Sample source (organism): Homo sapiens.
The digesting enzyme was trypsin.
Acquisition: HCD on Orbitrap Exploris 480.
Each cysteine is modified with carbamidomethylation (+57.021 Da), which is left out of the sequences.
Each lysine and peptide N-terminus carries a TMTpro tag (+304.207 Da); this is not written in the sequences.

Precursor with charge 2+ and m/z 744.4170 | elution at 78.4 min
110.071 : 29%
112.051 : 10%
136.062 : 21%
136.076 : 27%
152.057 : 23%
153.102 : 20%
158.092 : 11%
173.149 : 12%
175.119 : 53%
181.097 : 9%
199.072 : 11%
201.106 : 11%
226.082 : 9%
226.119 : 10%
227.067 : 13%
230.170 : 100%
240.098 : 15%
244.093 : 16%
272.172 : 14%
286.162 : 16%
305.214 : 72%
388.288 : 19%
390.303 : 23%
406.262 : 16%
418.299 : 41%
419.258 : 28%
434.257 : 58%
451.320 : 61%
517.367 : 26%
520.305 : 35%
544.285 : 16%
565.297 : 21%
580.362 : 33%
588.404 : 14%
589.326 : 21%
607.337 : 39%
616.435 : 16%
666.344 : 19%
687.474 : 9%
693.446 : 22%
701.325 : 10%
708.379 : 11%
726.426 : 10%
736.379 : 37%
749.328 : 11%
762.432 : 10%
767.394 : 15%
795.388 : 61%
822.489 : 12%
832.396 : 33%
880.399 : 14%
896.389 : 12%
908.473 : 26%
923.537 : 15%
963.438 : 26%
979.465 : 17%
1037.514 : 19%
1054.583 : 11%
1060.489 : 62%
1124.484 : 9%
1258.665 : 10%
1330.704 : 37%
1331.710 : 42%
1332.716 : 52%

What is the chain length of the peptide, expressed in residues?
The peptide has 7 residues.

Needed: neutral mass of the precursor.
In daltons, 1486.819, from (m/z − 1.00728) × 2.

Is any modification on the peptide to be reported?
No, none to report.

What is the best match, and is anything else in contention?
EMTEIEK, 0.99

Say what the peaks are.
305.214 is intact tag; 451.320 is y1; 795.388 is b4; 434.257 is b1; 580.362 is y2; 908.473 is b5; 693.446 is y3; 565.297 is b2; 1037.514 is b6; 666.344 is b3; 406.262 is a1; 923.537 is y5; 767.394 is a4; 822.489 is y4; 1054.583 is y6

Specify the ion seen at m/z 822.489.
Peak at m/z 822.489, assigned y4: the last 4 residues (EIEK), charge 1+.